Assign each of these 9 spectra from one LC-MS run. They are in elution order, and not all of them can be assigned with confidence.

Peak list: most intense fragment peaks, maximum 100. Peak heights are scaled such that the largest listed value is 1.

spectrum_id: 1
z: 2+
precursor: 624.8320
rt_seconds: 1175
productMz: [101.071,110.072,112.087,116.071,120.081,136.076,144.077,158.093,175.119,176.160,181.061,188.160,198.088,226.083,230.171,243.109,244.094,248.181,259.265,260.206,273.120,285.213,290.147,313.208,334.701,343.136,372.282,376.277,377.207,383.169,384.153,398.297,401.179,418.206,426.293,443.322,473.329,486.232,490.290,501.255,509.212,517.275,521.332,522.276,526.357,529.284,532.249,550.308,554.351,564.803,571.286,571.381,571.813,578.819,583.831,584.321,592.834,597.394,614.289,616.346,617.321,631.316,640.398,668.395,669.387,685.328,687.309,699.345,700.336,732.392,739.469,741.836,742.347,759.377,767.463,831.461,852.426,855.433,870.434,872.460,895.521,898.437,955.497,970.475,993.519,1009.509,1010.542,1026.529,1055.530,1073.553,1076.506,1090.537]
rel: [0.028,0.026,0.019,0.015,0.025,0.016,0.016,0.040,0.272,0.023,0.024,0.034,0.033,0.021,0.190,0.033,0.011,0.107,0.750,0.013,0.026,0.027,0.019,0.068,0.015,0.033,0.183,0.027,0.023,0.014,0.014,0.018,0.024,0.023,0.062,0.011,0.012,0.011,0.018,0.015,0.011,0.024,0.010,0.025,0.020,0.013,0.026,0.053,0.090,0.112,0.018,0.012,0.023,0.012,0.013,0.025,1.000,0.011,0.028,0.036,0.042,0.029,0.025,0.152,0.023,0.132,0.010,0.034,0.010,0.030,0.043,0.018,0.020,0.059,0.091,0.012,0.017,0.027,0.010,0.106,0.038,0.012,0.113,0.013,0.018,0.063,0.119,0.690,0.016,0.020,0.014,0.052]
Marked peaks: y1 175.119, y2 290.147, y3 418.206, y4 517.275, y5 631.316, y6 759.377, y7 872.460, b1 377.207, b2 490.290, b4 732.392, b5 831.461, y1-NH3 158.093, y2-NH3 273.120, y3-NH3 401.179, y5-NH3 614.289, y6-NH3 742.347, y7-NH3 855.433, b2-CH4SO 426.293, b3-CH4SO 554.351, b4-CH4SO 668.395, b5-CH4SO 767.463, b6-CH4SO 895.521, b7-CH4SO 1010.542, p-CH4SO++ 592.834, imm. Q 101.071, imm. R-NH3 112.087, cleaved tag 230.171
Putative peptide: [TMT6plex]-M[Oxidation]IQNVQDR, 0.90
Mods: a TMT 6/10/11-plex tag on the N-terminus and oxidation on M1 | Backbone bonds with an ion: 7 of 7 | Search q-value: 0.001 | Observed mass: 1247.649 Da | Residues whose order the peaks leave open: none

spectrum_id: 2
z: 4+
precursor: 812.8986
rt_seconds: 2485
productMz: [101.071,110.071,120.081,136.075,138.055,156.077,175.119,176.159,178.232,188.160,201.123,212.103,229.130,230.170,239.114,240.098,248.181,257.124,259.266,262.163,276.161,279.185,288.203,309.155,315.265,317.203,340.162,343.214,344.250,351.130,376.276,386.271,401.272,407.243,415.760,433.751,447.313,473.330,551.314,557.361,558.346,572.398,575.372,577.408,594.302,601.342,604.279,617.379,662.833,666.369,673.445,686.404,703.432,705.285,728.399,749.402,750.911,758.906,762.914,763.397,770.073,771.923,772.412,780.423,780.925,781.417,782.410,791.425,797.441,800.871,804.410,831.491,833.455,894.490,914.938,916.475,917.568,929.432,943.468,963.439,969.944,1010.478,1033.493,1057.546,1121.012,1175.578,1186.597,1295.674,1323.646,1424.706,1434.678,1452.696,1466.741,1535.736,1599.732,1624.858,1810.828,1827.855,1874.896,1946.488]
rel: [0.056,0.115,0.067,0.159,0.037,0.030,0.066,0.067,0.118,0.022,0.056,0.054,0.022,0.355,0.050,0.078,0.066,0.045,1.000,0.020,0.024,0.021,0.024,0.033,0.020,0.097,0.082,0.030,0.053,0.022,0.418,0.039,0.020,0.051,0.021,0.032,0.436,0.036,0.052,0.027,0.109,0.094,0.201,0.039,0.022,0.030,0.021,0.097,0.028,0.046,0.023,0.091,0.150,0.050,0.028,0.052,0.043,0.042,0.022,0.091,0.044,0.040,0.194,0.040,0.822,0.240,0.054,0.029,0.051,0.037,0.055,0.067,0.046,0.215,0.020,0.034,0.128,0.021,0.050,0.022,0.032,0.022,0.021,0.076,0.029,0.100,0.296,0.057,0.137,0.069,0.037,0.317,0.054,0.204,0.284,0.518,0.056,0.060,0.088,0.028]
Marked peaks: y1 376.276, y2 447.313, y3 575.372, y4 703.432, y5 831.491, b1 317.203, b3 551.314, b3++ 276.161, b6 894.490, b7 1057.546, b8 1186.597, b9 1323.646, b10 1452.696, b11 1599.732, b14 1810.828, b14+++ 604.279, b15++ 969.944, y3-H2O 557.361, y3-NH3 558.346, y4-NH3 686.404, b5-H2O 763.397, b10-H2O 1434.678, b11-CH4SO 1535.736, b15-CH4SO 1874.896, a10 1424.706, internal PGG 212.103, internal PGGQ 340.162, imm. Q 101.071, imm. H 110.071, imm. Y 136.075, cleaved tag 230.170
Putative peptide: [TMT6plex]-SPHTEIYEHEM[Oxidation]PGGQYSN[Deamidated]LQQQAK[TMT6plex] as its M+1 isotope, 0.90
Mods: a TMT 6/10/11-plex tag on the N-terminus, oxidation on M11, deamidation on N18 and a TMT 6/10/11-plex tag on K24 | Backbone bonds with an ion: 15 of 23 | Observed mass: 3247.565 Da (M+1 peak) | Residues whose order the peaks leave open: P2-H3, T4-I6, P12-G14, Y16-L19

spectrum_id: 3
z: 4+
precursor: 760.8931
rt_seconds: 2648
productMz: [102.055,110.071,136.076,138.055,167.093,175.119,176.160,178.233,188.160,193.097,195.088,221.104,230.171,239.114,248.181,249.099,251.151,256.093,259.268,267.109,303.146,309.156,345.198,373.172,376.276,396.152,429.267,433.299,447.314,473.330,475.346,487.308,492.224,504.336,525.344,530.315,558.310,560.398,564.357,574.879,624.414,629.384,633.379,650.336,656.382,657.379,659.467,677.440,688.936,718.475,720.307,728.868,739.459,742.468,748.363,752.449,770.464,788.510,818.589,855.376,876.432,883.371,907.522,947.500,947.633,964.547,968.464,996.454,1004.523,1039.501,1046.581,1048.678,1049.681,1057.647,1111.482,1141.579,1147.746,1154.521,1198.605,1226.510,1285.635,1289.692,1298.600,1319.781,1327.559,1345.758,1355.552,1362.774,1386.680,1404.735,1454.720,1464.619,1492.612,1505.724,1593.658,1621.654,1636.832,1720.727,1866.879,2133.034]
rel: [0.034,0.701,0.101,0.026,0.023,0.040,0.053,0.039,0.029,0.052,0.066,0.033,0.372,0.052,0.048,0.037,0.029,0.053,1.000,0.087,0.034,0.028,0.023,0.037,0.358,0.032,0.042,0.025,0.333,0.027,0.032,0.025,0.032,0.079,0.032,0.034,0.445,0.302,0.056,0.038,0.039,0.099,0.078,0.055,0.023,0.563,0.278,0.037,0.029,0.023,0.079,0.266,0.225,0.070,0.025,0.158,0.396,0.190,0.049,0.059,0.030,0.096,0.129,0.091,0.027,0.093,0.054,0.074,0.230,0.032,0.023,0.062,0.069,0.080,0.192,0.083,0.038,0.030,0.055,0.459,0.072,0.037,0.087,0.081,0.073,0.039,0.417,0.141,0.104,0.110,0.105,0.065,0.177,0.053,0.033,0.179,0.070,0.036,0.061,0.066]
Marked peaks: y1 376.276, y2 504.336, y3 633.379, y6 947.500, y7 1004.523, y8 1141.579, y9 1198.605, y10 1285.635, y11 1386.680, y13 1636.832, y14++ 876.432, y15 1866.879, b3 429.267, b4 558.310, b5 657.379, b6 770.464, b7 907.522, b8 964.547, b12 1404.735, y2-NH3 487.308, y12-H2O 1505.724, b6-H2O 752.449, a4 530.315, a5 629.384, a6 742.468, imm. E 102.055, imm. H 110.071, cleaved tag 230.171
Putative peptide: [TMT6plex]-AGAEVIHGPLN[Deamidated]DIHTSGHGGQEEQK[TMT6plex], 0.98
Mods: a TMT 6/10/11-plex tag on the N-terminus, deamidation on N11 and a TMT 6/10/11-plex tag on K25 | Backbone bonds with an ion: 18 of 24 | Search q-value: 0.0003 | Observed mass: 3039.543 Da | Residues whose order the peaks leave open: A1-A3, P9-L10, I13-H14, G20-E22

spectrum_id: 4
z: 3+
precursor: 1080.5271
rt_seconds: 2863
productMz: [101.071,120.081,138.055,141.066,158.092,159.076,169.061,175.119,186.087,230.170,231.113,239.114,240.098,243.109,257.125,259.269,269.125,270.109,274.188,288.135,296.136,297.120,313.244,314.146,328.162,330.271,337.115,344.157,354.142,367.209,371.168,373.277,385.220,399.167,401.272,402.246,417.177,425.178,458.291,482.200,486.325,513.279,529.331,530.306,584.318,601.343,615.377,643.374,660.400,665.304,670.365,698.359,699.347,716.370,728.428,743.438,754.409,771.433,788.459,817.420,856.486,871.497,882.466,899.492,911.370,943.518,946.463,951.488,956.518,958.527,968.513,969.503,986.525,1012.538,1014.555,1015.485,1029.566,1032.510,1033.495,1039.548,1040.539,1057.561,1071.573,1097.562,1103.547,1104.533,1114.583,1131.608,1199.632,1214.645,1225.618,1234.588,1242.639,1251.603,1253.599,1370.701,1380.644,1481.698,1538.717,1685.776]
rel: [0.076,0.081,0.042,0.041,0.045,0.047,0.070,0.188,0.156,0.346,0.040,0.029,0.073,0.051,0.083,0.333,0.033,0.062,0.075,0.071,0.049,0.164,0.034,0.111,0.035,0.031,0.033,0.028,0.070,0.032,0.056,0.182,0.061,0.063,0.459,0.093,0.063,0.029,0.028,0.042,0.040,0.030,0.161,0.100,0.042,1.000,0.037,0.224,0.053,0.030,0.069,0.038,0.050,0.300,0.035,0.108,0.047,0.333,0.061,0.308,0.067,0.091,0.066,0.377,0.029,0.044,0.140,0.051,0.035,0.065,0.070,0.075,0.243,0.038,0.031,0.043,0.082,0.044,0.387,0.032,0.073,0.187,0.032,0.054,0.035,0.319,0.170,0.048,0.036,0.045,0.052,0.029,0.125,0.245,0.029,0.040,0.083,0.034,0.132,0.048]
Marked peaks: nothing assigned
Putative peptide: unknown
Observed mass: 3238.559 Da

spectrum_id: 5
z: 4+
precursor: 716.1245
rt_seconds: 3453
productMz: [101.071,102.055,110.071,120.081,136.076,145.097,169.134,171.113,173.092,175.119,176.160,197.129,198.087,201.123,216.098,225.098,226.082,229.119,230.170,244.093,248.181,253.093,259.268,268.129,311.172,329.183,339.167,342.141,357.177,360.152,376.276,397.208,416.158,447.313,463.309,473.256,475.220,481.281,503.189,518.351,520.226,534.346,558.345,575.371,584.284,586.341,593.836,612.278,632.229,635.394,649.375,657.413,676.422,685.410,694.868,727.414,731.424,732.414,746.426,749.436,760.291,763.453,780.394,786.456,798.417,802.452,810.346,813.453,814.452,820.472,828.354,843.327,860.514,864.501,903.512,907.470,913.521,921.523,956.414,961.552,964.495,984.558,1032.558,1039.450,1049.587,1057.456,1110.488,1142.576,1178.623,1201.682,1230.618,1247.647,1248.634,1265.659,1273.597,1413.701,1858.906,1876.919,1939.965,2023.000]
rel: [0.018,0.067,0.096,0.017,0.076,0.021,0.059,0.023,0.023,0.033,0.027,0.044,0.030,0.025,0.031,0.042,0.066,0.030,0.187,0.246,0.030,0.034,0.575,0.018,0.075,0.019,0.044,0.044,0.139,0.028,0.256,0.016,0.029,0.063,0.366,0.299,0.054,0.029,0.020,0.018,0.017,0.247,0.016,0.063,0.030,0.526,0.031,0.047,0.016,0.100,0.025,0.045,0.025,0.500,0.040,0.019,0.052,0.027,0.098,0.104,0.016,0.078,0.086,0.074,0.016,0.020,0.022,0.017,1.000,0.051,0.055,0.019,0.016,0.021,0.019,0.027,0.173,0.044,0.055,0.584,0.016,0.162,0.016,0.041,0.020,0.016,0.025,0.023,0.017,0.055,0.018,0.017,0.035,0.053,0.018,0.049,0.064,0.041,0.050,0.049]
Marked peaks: y1 376.276, y2 463.309, y3 534.346, y4 635.394, y5 749.436, y6 820.472, y7 921.523, y8 1049.587, y9 1178.623, y10 1265.659, y15 1876.919, b3 473.256, b4 586.341, b5 685.410, b6 814.452, b7 913.521, b8 984.558, b13++ 798.417, b16 1939.965, y5-H2O 731.424, y5-NH3 732.414, y7-H2O 903.512, y8-NH3 1032.558, y10-H2O 1247.647, y10-NH3 1248.634, y15-H2O 1858.906, b17-H2O 2023.000, a4 558.345, a5 657.413, a6 786.456, internal TA-CO 145.097, internal PV-CO 169.134, internal VA 171.113, internal TA 173.092, internal PV 197.129, internal NT-H2O 198.087, internal DL-CO 201.123, internal NT 216.098, internal HS 225.098, internal DL 229.119, internal DH 253.093, internal EVAP 397.208, internal YDH 416.158, internal PVYD 475.220, internal YDHS 503.189, internal PVYDH 612.278, imm. Q 101.071, imm. E 102.055, imm. H 110.071, imm. Y 136.076, cleaved tag 230.170
Putative peptide: [TMT6plex]-GADLVEVAPVYDHSEQTANTASK[TMT6plex] as its M+1 isotope, 0.99
Mods: a TMT 6/10/11-plex tag on the N-terminus and a TMT 6/10/11-plex tag on K23 | Backbone bonds with an ion: 16 of 22 | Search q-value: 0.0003 | Observed mass: 2860.469 Da (M+1 peak) | Residues whose order the peaks leave open: G1-D3, P9-H13

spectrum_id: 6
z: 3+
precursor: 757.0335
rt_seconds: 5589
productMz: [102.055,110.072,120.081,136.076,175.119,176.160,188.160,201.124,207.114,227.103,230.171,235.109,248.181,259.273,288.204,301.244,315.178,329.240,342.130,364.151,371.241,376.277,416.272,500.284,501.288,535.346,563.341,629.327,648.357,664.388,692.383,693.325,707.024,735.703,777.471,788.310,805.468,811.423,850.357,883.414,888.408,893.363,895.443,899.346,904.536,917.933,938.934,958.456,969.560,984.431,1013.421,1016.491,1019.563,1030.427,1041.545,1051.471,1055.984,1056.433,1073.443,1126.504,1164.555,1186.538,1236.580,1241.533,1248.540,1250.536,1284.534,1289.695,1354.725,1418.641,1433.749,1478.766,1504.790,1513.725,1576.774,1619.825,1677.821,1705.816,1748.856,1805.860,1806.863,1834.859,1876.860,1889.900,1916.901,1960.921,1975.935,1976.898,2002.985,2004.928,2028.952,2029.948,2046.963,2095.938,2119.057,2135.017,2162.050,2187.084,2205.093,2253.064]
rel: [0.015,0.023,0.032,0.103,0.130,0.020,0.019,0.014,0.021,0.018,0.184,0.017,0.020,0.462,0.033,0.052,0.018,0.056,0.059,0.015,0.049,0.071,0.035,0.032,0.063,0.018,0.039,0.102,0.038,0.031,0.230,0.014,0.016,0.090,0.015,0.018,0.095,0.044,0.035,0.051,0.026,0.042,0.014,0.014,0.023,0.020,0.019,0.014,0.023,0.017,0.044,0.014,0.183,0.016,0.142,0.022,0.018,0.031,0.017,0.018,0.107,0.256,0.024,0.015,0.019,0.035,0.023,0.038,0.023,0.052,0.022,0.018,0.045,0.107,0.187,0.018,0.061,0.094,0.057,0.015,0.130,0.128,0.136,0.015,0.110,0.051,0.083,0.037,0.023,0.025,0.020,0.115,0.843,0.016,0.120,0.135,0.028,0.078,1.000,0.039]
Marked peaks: y1 175.119, y2 288.204, y5 693.325, y10 1250.536, b1 329.240, b2 416.272, b3 563.341, b4 692.383, b5 805.468, b6 904.536, b7 1019.563, b12 1576.774, b13 1705.816, b14 1834.859, y3-CH4SO 371.241, y4-CH4SO 500.284, y5-CH4SO 629.327, y10-CH4SO 1186.538, y13-CH4SO 1513.725, y16-CH4SO 1876.860, a1 301.244, a3 535.346, a4 664.388, a5 777.471, a13 1677.821, a14 1806.863, p-CH4SO+++ 735.703, internal SFE 364.151, imm. E 102.055, imm. F 120.081, imm. Y 136.076, cleaved tag 230.171
Putative peptide: [TMT6plex]-VSFEIVDLYGSDEEM[Oxidation]LR with a sodium ion in place of a proton (+21.982 Da); the site is not settled, 0.90
Observed mass: 2268.079 Da

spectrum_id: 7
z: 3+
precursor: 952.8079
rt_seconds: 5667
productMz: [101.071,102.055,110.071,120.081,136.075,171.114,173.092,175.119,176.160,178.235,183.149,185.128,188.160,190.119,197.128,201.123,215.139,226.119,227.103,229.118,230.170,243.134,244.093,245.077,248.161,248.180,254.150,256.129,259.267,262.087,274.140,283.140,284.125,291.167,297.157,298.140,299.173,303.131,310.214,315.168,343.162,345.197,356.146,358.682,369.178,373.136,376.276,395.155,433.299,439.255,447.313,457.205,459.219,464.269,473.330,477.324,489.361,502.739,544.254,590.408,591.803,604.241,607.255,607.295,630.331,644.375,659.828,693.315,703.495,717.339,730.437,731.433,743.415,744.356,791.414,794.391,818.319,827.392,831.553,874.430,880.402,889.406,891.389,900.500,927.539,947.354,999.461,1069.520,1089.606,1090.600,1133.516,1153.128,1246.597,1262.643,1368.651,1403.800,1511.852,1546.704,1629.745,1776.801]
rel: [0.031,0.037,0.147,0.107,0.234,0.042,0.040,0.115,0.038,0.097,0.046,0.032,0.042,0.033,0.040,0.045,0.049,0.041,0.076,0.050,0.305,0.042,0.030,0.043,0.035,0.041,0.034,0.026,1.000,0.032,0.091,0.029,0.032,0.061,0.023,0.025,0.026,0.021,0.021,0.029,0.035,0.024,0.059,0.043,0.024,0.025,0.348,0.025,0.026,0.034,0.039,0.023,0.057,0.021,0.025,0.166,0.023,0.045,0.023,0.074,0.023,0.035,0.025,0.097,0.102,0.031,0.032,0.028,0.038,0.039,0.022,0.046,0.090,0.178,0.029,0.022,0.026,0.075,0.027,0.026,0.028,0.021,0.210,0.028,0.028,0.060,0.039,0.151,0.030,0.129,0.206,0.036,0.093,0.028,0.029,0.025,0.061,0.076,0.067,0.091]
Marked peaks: y1 376.276, y3 644.375, y5 874.430, b1 345.197, b4 630.331, b5 743.415, b7 927.539, imm. H 110.071, cleaved tag 230.170
Putative peptide: [TMT6plex]-DGIDLIAVTIN[Deamidated]DPNDWDDHMK[TMT6plex], 0.30; or [TMT6plex]-DGIDLIAVTINDPN[Deamidated]DWDDHMK[TMT6plex], 0.15
Observed mass: 2855.402 Da

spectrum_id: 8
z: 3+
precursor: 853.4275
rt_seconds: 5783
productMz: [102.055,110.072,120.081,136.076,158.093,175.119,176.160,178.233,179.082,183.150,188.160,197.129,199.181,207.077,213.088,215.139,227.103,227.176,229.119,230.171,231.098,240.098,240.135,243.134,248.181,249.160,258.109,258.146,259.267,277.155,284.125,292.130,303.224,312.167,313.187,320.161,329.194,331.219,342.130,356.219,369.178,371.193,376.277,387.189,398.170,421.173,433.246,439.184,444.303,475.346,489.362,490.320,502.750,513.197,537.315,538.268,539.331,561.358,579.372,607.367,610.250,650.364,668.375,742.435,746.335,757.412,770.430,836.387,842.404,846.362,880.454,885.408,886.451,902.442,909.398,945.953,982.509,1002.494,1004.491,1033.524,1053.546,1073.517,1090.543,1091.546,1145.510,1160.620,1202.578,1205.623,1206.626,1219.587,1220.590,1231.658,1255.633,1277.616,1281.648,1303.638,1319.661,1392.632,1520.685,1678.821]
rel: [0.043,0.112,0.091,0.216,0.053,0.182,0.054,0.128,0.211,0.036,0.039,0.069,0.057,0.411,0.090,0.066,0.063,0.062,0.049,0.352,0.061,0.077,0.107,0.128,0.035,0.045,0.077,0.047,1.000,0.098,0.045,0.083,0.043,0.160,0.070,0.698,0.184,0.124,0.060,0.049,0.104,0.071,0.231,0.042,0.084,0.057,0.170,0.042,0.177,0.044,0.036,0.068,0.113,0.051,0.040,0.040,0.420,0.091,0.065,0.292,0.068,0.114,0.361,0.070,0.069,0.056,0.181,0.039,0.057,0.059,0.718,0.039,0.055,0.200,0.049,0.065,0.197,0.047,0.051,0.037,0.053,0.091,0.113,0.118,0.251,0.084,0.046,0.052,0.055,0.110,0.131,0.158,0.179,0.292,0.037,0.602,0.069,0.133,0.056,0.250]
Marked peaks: nothing assigned
Putative peptide: no confident match
Observed mass: 2557.261 Da

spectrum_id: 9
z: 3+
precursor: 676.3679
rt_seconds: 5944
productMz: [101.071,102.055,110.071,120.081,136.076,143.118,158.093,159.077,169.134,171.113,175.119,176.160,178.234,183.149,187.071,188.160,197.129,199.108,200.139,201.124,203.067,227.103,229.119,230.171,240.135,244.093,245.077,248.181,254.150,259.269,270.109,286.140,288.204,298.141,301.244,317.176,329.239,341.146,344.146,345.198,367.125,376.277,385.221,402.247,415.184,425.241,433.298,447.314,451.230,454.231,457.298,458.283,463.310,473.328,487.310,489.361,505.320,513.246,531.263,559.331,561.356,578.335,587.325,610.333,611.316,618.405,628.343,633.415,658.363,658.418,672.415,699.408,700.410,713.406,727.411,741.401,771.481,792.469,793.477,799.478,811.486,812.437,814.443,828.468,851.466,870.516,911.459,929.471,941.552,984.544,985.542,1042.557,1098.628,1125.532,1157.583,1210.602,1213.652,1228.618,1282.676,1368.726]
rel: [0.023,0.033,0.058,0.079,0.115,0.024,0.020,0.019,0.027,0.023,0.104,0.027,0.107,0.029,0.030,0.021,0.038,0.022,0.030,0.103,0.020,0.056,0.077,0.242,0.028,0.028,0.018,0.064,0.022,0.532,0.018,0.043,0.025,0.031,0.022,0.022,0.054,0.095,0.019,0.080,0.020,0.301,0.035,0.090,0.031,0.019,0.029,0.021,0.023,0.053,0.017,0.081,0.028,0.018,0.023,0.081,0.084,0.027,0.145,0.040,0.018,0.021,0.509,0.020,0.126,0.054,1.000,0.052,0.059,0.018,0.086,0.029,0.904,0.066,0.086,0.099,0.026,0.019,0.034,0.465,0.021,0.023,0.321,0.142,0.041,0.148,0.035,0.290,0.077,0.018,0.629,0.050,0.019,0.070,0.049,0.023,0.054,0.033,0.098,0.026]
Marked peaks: y1 175.119, y2 288.204, y3 402.247, y5 628.343, y6 727.411, y7 814.443, y8 929.471, y9 1042.557, y10 1157.583, y11 1228.618, b1 329.239, b2 458.283, b3 587.325, b4 700.410, b5 799.478, b6 870.516, b7 985.542, b8 1098.628, b9 1213.652, y1-NH3 158.093, y3-NH3 385.221, y5-H2O 610.333, y5-NH3 611.316, y8-H2O 911.459, y11-H2O 1210.602, b10-H2O 1282.676, a1 301.244, a3 559.331, a4 672.415, a5 771.481, internal VA-CO 143.118, internal AD-CO 159.077, internal VP-CO 169.134, internal VA 171.113, internal AD 187.071, internal VP 197.129, internal PE-CO 199.108, internal DL-CO 201.124, internal DS 203.067, internal PE 227.103, internal DL 229.119, internal EN 244.093, internal VAD 286.140, internal PEN 341.146, internal DLD 344.146, internal ADLD 415.184, internal PENI 454.231, imm. E 102.055, cleaved tag 230.171
Putative peptide: [TMT6plex]-VEELVADLDSVPENIR, 0.99
Mods: a TMT 6/10/11-plex tag on the N-terminus | Backbone bonds with an ion: 14 of 15 | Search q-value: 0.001 | Observed mass: 2026.082 Da | Residues whose order the peaks leave open: P12-E13

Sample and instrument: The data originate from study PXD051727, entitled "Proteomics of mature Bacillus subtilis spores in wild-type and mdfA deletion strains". Sample source (organism): Bacillus subtilis PY79. Recorded for this sample: strain: PY79; material: mature spores; extract: high pH reversed-phase peptide fraction; fraction: 2. The digesting enzyme was trypsin. Acquired on Orbitrap Fusion.